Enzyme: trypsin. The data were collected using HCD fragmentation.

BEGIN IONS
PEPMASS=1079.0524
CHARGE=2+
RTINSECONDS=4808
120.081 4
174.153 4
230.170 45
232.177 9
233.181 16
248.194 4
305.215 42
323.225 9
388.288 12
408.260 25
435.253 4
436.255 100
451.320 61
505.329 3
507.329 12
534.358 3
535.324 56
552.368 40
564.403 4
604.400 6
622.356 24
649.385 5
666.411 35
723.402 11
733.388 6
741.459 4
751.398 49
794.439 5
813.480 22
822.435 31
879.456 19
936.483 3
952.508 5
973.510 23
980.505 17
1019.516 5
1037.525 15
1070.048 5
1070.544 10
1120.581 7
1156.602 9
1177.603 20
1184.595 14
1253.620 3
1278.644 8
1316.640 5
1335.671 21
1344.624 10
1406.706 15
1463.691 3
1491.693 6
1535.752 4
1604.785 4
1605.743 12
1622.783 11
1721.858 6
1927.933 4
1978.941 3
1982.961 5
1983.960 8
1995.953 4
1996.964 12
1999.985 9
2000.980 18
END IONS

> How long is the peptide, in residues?
It contains 14 residues.

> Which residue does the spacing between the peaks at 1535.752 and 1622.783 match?
Here the gap is 87.031, a match for serine (S) with its residue mass of 87.032.

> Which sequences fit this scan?
(tmtpro)-MVSEAGTGFC(cam)FNTK(tmtpro) (firm, 99%)

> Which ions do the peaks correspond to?
120.081,F immonium
305.215,cleaved tag
408.260,a1
436.255,b1
451.320,y1
507.329,a2
534.358,y2-H2O
535.324,b2
552.368,y2
622.356,b3
649.385,y3-NH3
666.411,y3
723.402,a4
733.388,b4-H2O
751.398,b4
794.439,a5
813.480,y4
822.435,b5
879.456,b6
952.508,a7
973.510,y5
980.505,b7
1019.516,b8-H2O
1037.525,b8
1070.048,parent-H2O++
1070.544,parent-NH3++
1120.581,y6
1156.602,a9
1177.603,y7
1184.595,b9
1278.644,y8
1316.640,a10
1335.671,y9
1344.624,b10
1406.706,y10
1463.691,a11
1491.693,b11
1535.752,y11
1604.785,y12-H2O
1605.743,b12
1622.783,y12
1721.858,y13

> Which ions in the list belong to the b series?
b1, b2, b3, b4, b5, b6, b7, b8, b9, b10, b11 and b12.